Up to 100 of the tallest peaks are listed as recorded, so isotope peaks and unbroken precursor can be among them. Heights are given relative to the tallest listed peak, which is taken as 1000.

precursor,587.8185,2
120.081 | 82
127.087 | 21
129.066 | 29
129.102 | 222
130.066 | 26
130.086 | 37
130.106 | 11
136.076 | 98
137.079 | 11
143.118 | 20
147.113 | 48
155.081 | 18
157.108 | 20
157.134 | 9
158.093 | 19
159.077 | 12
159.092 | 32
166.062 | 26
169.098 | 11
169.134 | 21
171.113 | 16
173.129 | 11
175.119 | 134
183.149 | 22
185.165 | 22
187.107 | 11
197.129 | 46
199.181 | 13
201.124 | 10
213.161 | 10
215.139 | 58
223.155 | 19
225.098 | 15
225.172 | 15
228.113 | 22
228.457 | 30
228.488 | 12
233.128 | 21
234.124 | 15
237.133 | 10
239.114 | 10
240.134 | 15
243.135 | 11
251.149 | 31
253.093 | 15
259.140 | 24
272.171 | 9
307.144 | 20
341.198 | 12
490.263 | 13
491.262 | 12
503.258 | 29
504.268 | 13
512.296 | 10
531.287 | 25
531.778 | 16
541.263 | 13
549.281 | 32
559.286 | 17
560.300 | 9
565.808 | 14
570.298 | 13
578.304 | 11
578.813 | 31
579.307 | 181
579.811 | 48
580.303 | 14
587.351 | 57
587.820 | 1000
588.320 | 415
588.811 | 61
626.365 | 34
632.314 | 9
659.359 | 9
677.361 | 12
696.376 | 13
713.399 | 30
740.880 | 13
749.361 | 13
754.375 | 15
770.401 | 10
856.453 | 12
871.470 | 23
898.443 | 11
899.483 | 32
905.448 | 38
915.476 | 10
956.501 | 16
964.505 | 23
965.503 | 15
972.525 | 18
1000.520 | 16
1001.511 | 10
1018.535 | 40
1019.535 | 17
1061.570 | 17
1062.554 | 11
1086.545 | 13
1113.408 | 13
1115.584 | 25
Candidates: {"RLGVAESWTR": "99%"}
Modifications: none; Chemical formula: C51H83N17O15; Monoisotopic mass: 1173.6255 Da; Matched intensity: 55%; Backbone bonds with an ion: 7 of 9; Source protein: Peptidyl-tRNA hydrolase (PTRH1, Q86Y79); Organism: Homo sapiens; Measured neutral mass: 1173.622 Da
Assigned peaks:
* 157.11 = y1-H2O
* 158.09 = y1-NH3
* 159.09 = Imm-W
* 175.12 = y1
* 259.14 = y2-NH3
* 549.28 = y4
* 578.81 = p-H2O^2
* 579.31 = p-NH3^2
* 579.81 = p-NH3^2 13C
* 587.82 = p^2
* 588.32 = p^2 13C
* 626.37 = b6
* 696.38 = b7-NH3
* 713.40 = b7
* 749.36 = y6
* 899.48 = b8
* 905.45 = y8
* 972.53 = a9
* 1000.52 = b9
* 1001.51 = y9-NH3
* 1018.54 = y9
* 1019.54 = y9 13C

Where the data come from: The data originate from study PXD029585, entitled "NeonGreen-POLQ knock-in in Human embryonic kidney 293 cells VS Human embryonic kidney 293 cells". The sample is from Homo sapiens. Pull-down of endogenously NeonGreen-tagged DNA polymerase theta (Polθ) from nuclear extracts of HEK-293T knock-in cells to identify its binding partners, compared with the same beads incubated in extracts of untagged parental HEK cells. The study addresses how Polθ repairs DNA double-strand breaks in mitosis and interacts with homologous recombination proteins; three independent experiments were analysed. Sample conditions: strain: HEK-293T; material: nuclear extract; extract: mNeonGreen-Trap immunoprecipitation. Digestion enzyme: trypsin. Setup: Orbitrap Exploris 480, HCD.